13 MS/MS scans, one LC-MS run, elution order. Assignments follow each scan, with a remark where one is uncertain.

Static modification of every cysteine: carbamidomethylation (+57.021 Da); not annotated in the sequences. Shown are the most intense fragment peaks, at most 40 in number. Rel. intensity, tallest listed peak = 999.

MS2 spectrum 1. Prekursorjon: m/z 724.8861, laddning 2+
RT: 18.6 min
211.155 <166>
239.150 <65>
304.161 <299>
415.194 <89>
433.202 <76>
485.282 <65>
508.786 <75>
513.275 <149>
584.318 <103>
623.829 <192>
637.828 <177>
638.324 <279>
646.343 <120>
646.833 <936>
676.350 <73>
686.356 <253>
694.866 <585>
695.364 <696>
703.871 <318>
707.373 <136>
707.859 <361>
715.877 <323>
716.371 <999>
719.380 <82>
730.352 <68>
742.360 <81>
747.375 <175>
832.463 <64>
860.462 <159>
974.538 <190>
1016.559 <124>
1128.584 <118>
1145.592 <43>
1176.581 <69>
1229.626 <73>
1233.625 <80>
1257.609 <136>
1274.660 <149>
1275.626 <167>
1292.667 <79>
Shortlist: {"RVQEAYIREER": "99%"}
Mods: none
Matched intensity: 60%
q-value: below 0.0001
Peak assignments: {"304.161": "y2", "433.202": "y3", "1292.667": "y10", "646.833": "y10++", "513.275": "b4", "584.318": "b5", "747.375": "b6", "860.462": "b7", "1016.559": "b8", "508.786": "b8++", "1145.592": "b9", "1274.660": "b10", "637.828": "b10++", "415.194": "y3-H2O", "1176.581": "y9-NH3", "1275.626": "y10-NH3", "638.324": "y10-NH3++", "239.150": "b2-NH3", "730.352": "b6-NH3", "1128.584": "b9-NH3", "1257.609": "b10-NH3", "485.282": "a4", "719.380": "a6", "832.463": "a7", "715.877": "precursor-H2O++", "716.371": "precursor-NH3++"}

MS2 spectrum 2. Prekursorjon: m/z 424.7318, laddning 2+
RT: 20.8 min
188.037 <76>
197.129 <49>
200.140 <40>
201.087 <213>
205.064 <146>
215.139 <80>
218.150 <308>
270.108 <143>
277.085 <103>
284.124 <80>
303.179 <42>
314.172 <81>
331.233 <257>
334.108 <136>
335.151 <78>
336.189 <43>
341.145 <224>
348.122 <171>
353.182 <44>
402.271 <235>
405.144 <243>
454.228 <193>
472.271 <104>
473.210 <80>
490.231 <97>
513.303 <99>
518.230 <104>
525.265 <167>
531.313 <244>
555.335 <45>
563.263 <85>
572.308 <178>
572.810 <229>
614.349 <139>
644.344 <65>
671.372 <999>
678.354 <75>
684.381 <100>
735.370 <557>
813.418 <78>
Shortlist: {"IGM(+15.99)EALAK": "99%"}
Mods: oxidation on M3
Matched intensity: 62%
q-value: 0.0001
Peak assignments: {"218.150": "y2", "331.233": "y3", "402.271": "y4", "531.313": "y5", "678.354": "y6", "735.370": "y7", "518.230": "b5", "200.140": "y2-H2O", "513.303": "y5-H2O", "614.349": "y6-CH4SO", "671.372": "y7-CH4SO", "454.228": "b5-CH4SO", "490.231": "a5", "314.172": "int(EAL)", "334.108": "int(GM(+15.99)E)", "348.122": "int(M(+15.99)EA)", "405.144": "int(GM(+15.99)EA)"}

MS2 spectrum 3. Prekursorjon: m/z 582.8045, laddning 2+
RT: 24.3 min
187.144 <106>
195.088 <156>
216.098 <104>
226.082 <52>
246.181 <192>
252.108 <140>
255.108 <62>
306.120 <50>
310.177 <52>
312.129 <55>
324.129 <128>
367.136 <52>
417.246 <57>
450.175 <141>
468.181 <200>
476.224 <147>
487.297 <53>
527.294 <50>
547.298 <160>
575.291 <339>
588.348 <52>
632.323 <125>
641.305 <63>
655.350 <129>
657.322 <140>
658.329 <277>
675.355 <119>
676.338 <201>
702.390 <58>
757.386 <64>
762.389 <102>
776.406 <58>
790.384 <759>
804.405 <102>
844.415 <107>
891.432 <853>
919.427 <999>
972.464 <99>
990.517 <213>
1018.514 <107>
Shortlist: {"DRGFVTNEVK": "99%"}
Mods: none
Matched intensity: 61%
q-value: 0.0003
Peak assignments: {"246.181": "y2", "476.224": "b4", "575.291": "b5", "676.338": "b6", "790.384": "b7", "919.427": "b8", "255.108": "b2-NH3", "312.129": "b3-NH3", "658.329": "b6-H2O", "547.298": "a5", "762.389": "a7", "891.432": "a8", "216.098": "int(TN)"}

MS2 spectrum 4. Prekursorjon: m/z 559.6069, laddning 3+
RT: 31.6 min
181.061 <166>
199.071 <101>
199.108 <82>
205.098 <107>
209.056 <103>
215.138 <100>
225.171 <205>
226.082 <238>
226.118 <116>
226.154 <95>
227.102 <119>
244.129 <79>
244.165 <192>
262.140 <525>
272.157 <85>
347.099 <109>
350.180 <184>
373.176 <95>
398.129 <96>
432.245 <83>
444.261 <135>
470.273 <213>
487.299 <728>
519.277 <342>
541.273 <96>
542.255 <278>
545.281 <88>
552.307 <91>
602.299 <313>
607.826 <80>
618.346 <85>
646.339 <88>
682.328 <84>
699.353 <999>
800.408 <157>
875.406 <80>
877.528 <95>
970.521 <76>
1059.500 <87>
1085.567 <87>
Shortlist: {"ENSDQTDRLVSGIDK": "90%"}
Mods: none
Matched intensity: 22%
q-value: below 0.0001
Peak assignments: {"262.140": "y2", "432.245": "y4", "519.277": "y5", "618.346": "y6", "552.307": "y10++", "244.129": "y2-H2O", "607.826": "y11-NH3++", "226.082": "b2-H2O"}

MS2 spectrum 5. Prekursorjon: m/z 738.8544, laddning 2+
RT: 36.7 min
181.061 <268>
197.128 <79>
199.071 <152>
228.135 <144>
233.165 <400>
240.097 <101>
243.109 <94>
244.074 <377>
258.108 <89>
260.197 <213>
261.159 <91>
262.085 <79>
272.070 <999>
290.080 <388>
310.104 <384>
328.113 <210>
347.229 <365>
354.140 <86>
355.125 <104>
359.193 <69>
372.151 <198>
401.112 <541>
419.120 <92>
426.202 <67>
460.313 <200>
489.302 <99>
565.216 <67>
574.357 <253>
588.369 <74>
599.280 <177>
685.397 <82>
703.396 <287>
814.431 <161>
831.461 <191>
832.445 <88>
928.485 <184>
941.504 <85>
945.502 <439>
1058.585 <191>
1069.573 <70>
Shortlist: {"ECELNQENLSIK": "99%"}
Mods: only the fixed ones
Matched intensity: 62%
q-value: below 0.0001
Peak assignments: {"260.197": "y2", "347.229": "y3", "460.313": "y4", "574.357": "y5", "703.396": "y6", "831.461": "y7", "945.502": "y8", "1058.585": "y9", "290.080": "b2", "419.120": "b3", "814.431": "y7-NH3", "272.070": "b2-H2O", "401.112": "b3-H2O", "262.085": "a2", "228.135": "int(LN)", "240.097": "int(QE-H2O)", "243.109": "int(NQ)", "258.108": "int(QE)", "354.140": "int(NQE-H2O)", "372.151": "int(NQE)"}

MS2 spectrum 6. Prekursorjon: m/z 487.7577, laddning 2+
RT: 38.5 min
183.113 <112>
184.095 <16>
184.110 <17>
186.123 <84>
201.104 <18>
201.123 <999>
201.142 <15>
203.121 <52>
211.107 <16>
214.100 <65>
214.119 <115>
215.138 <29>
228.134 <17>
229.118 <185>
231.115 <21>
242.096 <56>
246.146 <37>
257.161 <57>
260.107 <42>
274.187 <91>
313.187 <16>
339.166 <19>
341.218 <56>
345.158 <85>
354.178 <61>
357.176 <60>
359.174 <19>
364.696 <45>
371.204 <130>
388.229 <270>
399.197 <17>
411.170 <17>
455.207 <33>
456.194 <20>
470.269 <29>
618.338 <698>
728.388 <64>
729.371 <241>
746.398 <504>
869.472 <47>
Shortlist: {"DLQMVNVR": "98%"}
Mods: none
Matched intensity: 83%
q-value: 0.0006
Peak assignments: {"274.187": "y2", "388.229": "y3", "618.338": "y5", "746.398": "y6", "229.118": "b2", "357.176": "b3", "257.161": "y2-NH3", "371.204": "y3-NH3", "470.269": "y4-NH3", "729.371": "y6-NH3", "211.107": "b2-H2O", "339.166": "b3-H2O", "201.123": "a2", "186.123": "int(VN-CO)", "203.121": "int(MV-CO)", "214.119": "int(VN)", "231.115": "int(MV)", "260.107": "int(QM)", "313.187": "int(VNV)", "345.158": "int(MVN)", "359.174": "int(QMV)"}

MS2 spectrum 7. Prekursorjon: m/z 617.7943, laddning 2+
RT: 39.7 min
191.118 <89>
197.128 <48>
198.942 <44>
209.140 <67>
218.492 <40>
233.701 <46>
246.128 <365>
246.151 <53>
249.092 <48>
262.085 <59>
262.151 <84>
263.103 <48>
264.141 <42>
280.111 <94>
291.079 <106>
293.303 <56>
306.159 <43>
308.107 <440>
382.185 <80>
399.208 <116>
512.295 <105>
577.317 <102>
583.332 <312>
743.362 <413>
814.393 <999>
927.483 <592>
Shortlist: {"FCIACAIHSR": "99%"}
Mods: only the fixed ones
Matched intensity: 72%
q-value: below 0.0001
Peak assignments: {"262.151": "y2", "399.208": "y3", "512.295": "y4", "583.332": "y5", "743.362": "y6", "814.393": "y7", "927.483": "y8", "308.107": "b2", "382.185": "y3-NH3", "280.111": "a2"}

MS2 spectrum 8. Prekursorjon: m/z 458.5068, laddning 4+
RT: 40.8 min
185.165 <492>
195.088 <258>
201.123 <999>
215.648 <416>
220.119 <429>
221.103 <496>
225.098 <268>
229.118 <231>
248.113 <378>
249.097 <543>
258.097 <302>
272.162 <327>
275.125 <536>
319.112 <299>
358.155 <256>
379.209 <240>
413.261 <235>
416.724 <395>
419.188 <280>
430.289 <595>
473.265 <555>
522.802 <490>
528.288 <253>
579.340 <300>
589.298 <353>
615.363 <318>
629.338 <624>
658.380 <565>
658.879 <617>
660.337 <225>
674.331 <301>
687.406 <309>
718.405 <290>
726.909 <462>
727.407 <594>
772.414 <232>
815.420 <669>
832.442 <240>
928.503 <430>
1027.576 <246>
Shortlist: {"LQHHSALVLWTDRVR": "99%"}
Mods: none
Matched intensity: 58%
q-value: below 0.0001
Peak assignments: {"430.289": "y3", "215.648": "y3++", "832.442": "y6", "416.724": "y6++", "473.265": "y7++", "522.802": "y8++", "579.340": "y9++", "658.380": "y11++", "726.909": "y12++", "379.209": "b3", "674.331": "b6", "413.261": "y3-NH3", "528.288": "y4-NH3", "629.338": "y5-NH3", "815.420": "y6-NH3", "928.503": "y7-NH3", "1027.576": "y8-NH3", "225.098": "int(HS)", "272.162": "int(SAL)", "275.125": "int(HH)", "658.879": "y11++ isotope", "727.407": "y12++ isotope"}

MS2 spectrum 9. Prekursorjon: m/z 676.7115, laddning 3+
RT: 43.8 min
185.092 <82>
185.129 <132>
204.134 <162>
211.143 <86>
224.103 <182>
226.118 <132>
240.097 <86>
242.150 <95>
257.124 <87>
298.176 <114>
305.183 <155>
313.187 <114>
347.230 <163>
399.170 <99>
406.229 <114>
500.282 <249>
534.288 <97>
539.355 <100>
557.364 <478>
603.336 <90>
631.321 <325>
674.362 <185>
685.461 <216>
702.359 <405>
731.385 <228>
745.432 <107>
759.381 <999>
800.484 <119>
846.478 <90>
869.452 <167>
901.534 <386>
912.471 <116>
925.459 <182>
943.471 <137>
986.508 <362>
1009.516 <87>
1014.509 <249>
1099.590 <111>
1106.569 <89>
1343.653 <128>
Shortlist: {"RTIEMAGPSAITDKPISLK": "99%"}
Mods: none
Matched intensity: 73%
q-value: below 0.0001
Peak assignments: {"347.230": "y3", "557.364": "y5", "685.461": "y6", "800.484": "y7", "901.534": "y8", "500.282": "b4", "631.321": "b5", "702.359": "b6", "759.381": "b7", "943.471": "b9", "1014.509": "b10", "1343.653": "b13", "539.355": "y5-H2O", "925.459": "b9-H2O", "674.362": "a6", "731.385": "a7", "986.508": "a10", "185.092": "int(PS)", "185.129": "int(AI)", "211.143": "int(PI)", "226.118": "int(AGP)", "298.176": "int(PIS)"}

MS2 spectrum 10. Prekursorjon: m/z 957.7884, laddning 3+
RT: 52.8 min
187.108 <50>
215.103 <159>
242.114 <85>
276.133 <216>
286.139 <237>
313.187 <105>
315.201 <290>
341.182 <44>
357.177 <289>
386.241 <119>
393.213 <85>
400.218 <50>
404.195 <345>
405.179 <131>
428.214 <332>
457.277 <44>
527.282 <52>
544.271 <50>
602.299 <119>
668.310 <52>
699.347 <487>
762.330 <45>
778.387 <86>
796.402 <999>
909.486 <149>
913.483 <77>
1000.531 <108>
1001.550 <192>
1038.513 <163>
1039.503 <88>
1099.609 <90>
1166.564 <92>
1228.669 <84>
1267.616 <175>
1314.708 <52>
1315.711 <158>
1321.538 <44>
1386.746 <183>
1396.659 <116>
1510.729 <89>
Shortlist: {"STADGQYLCSHTPTCLAVLPPPTPCK": "60%"}
Peak assignments: {"404.195": "y3", "602.299": "y5", "699.347": "y6", "796.402": "y7", "909.486": "y8", "1321.538": "b12", "778.387": "y7-H2O", "242.114": "b3-H2O", "393.213": "int(PPPT)"}
Likely interfering peptide: DVAAAVASGAVSSAAQVAAPAK, 2+, precursor 956.51. Ions: b2 215.103, b3 286.139, y3 315.201, b4 357.177, y4 386.241, b5 428.214, y5 457.277, b6 527.282, y12 1099.609, y15 1314.708

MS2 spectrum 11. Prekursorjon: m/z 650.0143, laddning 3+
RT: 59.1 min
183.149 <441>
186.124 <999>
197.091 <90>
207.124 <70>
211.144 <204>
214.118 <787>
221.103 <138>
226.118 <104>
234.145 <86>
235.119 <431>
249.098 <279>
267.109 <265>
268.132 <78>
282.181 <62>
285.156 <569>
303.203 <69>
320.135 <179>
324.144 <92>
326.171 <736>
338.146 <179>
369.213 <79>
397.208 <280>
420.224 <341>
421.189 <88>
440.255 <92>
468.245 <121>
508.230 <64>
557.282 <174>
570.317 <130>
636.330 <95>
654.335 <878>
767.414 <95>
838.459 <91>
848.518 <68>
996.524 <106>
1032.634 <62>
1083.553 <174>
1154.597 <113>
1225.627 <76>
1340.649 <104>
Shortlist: {"NVALPLDAASGTALPHWSK": "99%"}
Mods: none
Matched intensity: 81%
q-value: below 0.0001
Peak assignments: {"234.145": "y2", "420.224": "y3", "557.282": "y4", "654.335": "y5", "767.414": "y6", "838.459": "y7", "996.524": "y9", "1083.553": "y10", "1154.597": "y11", "1225.627": "y12", "1340.649": "y13", "214.118": "b2", "285.156": "b3", "636.330": "y5-H2O", "197.091": "b2-NH3", "268.132": "b3-NH3", "186.124": "a2", "183.149": "int(LP-CO)", "207.124": "int(PH-CO)", "211.144": "int(LP)", "235.119": "int(PH)", "282.181": "int(ALP)", "324.144": "int(HW)", "326.171": "int(PLD)", "397.208": "int(PLDA)", "468.245": "int(PLDAA)", "508.230": "int(PHWS)"}

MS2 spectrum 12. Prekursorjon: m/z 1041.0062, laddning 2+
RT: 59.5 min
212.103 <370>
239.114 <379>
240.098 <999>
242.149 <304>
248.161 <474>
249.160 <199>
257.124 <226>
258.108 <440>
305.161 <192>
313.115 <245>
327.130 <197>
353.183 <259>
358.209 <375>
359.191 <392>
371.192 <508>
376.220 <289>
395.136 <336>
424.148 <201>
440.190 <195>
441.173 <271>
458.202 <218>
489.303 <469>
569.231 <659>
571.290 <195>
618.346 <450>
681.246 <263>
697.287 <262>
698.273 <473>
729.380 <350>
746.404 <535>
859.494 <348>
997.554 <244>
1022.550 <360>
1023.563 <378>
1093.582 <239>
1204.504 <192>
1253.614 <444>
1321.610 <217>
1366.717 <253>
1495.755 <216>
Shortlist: {"QQSNQELCAYIQELQTK": "99%"}
Mods: only the fixed ones
Matched intensity: 82%
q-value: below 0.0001
Peak assignments: {"248.161": "y2", "376.220": "y3", "489.303": "y4", "618.346": "y5", "746.404": "y6", "859.494": "y7", "1022.550": "y8", "1093.582": "y9", "1253.614": "y10", "1366.717": "y11", "1495.755": "y12", "257.124": "b2", "458.202": "b4", "358.209": "y3-H2O", "359.191": "y3-NH3", "729.380": "y6-NH3", "239.114": "b2-H2O", "240.098": "b2-NH3", "327.130": "b3-NH3", "440.190": "b4-H2O", "441.173": "b4-NH3", "569.231": "b5-NH3", "697.287": "b6-H2O", "698.273": "b6-NH3", "1204.504": "b10-H2O", "242.149": "int(IQ)", "258.108": "int(QE)", "353.183": "int(QEL-H2O)", "371.192": "int(QEL)", "395.136": "int(CAY)"}

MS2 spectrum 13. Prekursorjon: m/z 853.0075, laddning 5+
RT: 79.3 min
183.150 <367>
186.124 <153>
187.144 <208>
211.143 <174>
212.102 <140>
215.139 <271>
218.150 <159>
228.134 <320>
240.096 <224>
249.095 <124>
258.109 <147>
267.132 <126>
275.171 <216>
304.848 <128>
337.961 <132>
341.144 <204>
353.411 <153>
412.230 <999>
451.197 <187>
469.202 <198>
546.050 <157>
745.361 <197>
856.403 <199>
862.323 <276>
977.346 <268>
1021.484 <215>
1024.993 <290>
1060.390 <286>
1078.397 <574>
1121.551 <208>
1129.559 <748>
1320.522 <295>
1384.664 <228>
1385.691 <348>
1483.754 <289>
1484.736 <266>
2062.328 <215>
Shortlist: {"GADDKMDEDTIEQQTLNVPLGCTFVVHNLFQFADHGAK": "90%"}
Mods: only the fixed ones
Matched intensity: 66%
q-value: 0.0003
Peak assignments: {"218.150": "y2", "275.171": "y3", "412.230": "y4", "745.361": "y7", "1384.664": "y12", "1483.754": "y13", "1129.559": "y20++", "862.323": "b8", "977.346": "b9", "1078.397": "b10", "1320.522": "b12", "469.202": "b5-H2O", "1060.390": "b10-H2O", "183.150": "int(PL-CO)", "187.144": "int(TI-CO)", "211.143": "int(PL)", "215.139": "int(TI)", "228.134": "int(LN)", "240.096": "int(EQ-H2O)", "258.109": "int(EQ)"}

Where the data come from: Species sampled: Leishmania mexicana MHOM/GT/2001/U1103. Experimental condition: strain: MHOM/GT/2001/U1103 Cas9 T7; material: flagellar skeletons (axonemes) of promastigotes; genotype: parental (Cas9 T7); extract: detergent- and salt-insoluble flagellar skeleton fraction. The digesting enzyme was trypsin. Instrument: Q Exactive (fragmentation by HCD).